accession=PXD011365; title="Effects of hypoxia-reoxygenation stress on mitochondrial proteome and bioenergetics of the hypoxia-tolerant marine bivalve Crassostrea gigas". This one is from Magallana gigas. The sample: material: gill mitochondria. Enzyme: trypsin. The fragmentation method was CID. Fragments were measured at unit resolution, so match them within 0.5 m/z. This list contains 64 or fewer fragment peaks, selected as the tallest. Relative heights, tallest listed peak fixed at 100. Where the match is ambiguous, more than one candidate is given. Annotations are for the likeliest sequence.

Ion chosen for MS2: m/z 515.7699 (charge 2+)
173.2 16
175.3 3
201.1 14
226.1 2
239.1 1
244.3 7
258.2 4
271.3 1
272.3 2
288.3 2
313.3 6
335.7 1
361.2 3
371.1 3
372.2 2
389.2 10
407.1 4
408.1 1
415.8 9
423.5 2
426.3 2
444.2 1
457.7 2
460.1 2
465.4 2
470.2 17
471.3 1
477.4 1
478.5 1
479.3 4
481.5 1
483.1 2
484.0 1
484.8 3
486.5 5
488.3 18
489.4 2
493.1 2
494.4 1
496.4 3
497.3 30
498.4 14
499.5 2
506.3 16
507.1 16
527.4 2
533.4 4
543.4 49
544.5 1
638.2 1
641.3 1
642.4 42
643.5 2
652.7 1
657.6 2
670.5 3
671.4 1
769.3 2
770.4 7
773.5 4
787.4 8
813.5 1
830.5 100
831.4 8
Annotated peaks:
830.5: y8
543.4: y5
642.4: y6
488.3: b5
470.2: b5-H2O
173.2: a2
507.1: p-H2O 2+
201.1: b2
389.2: b4
415.8: y8 2+
787.4: b8
831.4: y8 M+1
770.4: b8-NH3
244.3: y2
486.5: y4
773.5: y7
258.2: b3
361.2: a4
527.4: b6-H2O
489.4: b5 M+1
643.5: y6 M+1
471.3: b5-H2O M+1
544.5: y5 M+1
Possible peptides:
* TVGMVGNQPK (0.99)
Modifications: none; Molecular formula: C43H75N13O14S; Calculated monoisotopic mass: 1029.5277 Da; Error: -2.4 ppm; Explained intensity: 71%; Cleavages seen: 6 of 9; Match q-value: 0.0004; Order taken from the database: T1-V2, N7-Q8, P9-K10